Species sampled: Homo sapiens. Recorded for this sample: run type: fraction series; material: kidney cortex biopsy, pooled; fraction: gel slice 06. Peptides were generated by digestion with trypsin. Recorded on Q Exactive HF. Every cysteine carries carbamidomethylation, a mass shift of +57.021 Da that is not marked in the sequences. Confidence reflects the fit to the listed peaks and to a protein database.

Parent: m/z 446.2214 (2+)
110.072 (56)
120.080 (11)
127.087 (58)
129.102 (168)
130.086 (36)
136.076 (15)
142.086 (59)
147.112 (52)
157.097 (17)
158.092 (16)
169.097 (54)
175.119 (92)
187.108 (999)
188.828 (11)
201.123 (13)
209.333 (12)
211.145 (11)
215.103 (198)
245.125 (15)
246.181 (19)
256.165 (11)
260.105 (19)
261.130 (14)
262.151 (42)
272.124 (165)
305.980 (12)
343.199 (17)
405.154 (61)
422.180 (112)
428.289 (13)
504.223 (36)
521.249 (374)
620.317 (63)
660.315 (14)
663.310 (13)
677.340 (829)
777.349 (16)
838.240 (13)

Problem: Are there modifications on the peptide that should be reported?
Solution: The answer is no.

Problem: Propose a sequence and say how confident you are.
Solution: DVGVVCSR
Chance of being right: 99%

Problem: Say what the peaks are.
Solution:
ion	m/z
a2	187.108
y6	677.340
y4	521.249
b2	215.103
internal-VG-CO	129.102
b3	272.124
y3	422.180
y1	175.119
y5	620.317
y3-NH3	405.154
y2	262.151
y4-NH3	504.223
internal-VC	260.105
internal-VG	157.097
y1-NH3	158.092
y2-NH3	245.125
y6-NH3	660.315
y4^2	261.130
internal-VGV	256.165